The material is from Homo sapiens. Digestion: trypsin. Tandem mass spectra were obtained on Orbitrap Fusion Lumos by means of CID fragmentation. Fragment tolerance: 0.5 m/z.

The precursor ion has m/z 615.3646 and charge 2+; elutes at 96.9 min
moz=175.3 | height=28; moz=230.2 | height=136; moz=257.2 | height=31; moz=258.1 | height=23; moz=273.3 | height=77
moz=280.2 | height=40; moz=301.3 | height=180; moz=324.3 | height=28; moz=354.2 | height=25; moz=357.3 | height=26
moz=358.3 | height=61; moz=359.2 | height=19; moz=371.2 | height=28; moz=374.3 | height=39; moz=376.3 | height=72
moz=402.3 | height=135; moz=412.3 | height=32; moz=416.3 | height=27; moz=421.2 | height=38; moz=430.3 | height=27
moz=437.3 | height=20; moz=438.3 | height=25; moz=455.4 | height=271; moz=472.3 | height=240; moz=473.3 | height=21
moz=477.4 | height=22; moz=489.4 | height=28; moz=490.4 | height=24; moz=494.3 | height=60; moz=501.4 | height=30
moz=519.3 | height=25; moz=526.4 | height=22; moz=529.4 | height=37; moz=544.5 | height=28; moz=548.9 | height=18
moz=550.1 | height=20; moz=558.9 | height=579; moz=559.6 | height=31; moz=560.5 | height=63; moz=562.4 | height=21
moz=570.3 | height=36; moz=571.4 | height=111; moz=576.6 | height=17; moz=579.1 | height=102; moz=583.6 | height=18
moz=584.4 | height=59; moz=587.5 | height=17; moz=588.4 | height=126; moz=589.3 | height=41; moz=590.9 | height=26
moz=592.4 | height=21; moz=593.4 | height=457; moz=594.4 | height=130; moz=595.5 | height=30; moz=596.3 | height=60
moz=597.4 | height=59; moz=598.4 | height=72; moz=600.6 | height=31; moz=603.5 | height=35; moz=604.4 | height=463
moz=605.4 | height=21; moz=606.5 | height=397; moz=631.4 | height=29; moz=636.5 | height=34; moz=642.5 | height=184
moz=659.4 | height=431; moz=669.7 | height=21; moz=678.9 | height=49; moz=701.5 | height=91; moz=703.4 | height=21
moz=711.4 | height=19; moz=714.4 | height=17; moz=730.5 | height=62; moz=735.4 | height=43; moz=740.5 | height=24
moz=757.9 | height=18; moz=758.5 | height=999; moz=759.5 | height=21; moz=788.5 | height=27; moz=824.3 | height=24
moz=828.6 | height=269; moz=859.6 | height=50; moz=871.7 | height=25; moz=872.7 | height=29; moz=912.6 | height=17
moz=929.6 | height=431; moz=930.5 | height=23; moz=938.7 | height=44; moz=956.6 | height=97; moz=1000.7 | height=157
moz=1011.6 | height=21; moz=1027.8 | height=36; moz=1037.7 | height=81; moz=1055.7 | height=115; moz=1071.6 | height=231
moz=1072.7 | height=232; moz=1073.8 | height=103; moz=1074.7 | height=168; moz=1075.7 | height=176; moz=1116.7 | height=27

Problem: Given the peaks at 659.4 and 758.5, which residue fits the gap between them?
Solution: Here the gap is 99.1, a match for valine (V) with its residue mass of 99.1.

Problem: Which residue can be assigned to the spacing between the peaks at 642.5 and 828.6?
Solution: Spacing 186.1 -> tryptophan (W), residue mass 186.1.

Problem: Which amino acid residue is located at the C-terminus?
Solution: Residue: arginine (R).

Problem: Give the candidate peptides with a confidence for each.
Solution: [TMT6plex]-ATWAVPTVR
P(correct): 0.99

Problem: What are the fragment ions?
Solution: 175.3: y1+, 257.2: y2-NH3+, 273.3: a1+, 301.3: b1+, 357.3: y3-H2O+, 358.3: y3-NH3+, 359.2: y3-NH3+ iso1, 374.3: a2+, 402.3: b2+, 455.4: y4-NH3+, 472.3: y4+, 473.3: y4+ iso1, 560.5: a3+, 570.3: b3-H2O+, 571.4: y5+, 588.4: b3+, 589.3: b3+ iso1, 606.5: parent-H2O++, 631.4: a4+, 642.5: y6+, 659.4: b4+, 730.5: a5+, 740.5: b5-H2O+, 758.5: b5+, 759.5: b5+ iso1, 828.6: y7+, 929.6: y8+, 930.5: y8+ iso1, 938.7: b7-H2O+, 956.6: b7+, 1037.7: b8-H2O+, 1055.7: b8+

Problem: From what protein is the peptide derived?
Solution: Integrator complex assembly factor BRAT1 (BRAT1, Q6PJG6), residues 112 to 120.

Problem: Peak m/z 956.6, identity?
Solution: m/z 956.6 is due to b7+, that is, the first 7 residues (ATWAVPT), charge 1+.